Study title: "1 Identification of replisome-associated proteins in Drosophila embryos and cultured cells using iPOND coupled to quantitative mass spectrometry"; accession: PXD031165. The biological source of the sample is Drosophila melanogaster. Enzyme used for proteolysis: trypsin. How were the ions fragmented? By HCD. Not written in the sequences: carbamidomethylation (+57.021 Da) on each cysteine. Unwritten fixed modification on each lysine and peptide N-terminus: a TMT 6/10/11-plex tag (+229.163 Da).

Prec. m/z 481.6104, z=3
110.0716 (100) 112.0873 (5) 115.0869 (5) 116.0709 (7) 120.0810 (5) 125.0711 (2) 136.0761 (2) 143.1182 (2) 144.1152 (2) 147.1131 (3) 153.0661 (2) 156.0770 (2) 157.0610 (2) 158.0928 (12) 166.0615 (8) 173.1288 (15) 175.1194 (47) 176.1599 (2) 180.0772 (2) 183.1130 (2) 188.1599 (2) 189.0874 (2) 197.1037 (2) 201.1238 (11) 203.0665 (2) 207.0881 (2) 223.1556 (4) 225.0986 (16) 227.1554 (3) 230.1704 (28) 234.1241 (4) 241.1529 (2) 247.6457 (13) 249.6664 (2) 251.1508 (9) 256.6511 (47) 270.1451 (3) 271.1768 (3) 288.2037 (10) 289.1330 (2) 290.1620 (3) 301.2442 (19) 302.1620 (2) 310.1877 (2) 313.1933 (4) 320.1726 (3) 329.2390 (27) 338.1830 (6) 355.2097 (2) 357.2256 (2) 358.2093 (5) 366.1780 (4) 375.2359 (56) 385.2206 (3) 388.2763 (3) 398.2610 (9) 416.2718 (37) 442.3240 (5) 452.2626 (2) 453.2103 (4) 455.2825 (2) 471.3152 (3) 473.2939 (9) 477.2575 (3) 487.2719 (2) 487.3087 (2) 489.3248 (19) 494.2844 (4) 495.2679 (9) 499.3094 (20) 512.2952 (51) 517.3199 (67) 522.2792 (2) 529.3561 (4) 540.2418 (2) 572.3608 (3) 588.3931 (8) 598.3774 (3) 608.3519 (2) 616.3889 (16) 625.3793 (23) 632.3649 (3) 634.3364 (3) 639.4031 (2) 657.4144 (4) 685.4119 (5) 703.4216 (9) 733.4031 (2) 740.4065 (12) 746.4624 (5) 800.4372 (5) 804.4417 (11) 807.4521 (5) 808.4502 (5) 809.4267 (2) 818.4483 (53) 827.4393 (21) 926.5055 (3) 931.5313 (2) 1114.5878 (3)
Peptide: VSTVSDIHSLR
ID confidence: 0.99
Modified residues: only the fixed ones; Molecular formula: C59[13C]4H108N17[15N]O20; Calculated mass: 1441.8092 Da; Share of listed intensity explained: 85%; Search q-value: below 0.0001; Protein: SR-CI (Sr-CI, Q5ELU0); Species: Drosophila melanogaster; Observed mass: 1441.809 Da; Order not shown by the fragments: none
Ion assignments: 110.0716 imm H, 517.3199 b3, 375.2359 y3, 818.4483 b6, 512.2952 y4, 175.1194 y1, 256.6511 y4++, 416.2718 b2, 230.1704 intact tag, 329.2390 b1, 625.3793 y5, 827.4393 y7, 499.3094 b3-H2O, 301.2442 a1, 489.3248 a3, 616.3889 b4, 225.0986 int(HS), 173.1288 int(TV-CO), 247.6457 y4-H2O++, 158.0928 y1-NH3, 740.4065 y6, 201.1238 int(TV), 288.2037 y2, 703.4216 b5, 398.2610 b2-H2O, 495.2679 y4-NH3, 251.1508 int(IH), 588.3931 a4, 338.1830 int(IHS), 800.4372 b6-H2O, 358.2093 y3-NH3, 685.4119 b5-H2O, 112.0873 imm R-NH3, 453.2103 int(SDIH), 313.1933 y5++, 366.1780 int(DIH), 494.2844 y4-H2O, 223.1556 int(IH-CO), 320.1726 int(IHS-H2O), 598.3774 b4-H2O, 1114.5878 y10, 271.1768 y2-NH3, 926.5055 y8, 388.2763 a2, 197.1037 int(HS-CO), 203.0665 int(SD), 189.0874 int(ST), 608.3519 y5-NH3, 357.2256 y3-H2O, 931.5313 b7, 183.1130 int(TV-H2O), 809.4267 y7-H2O, 207.0881 int(HS-H2O)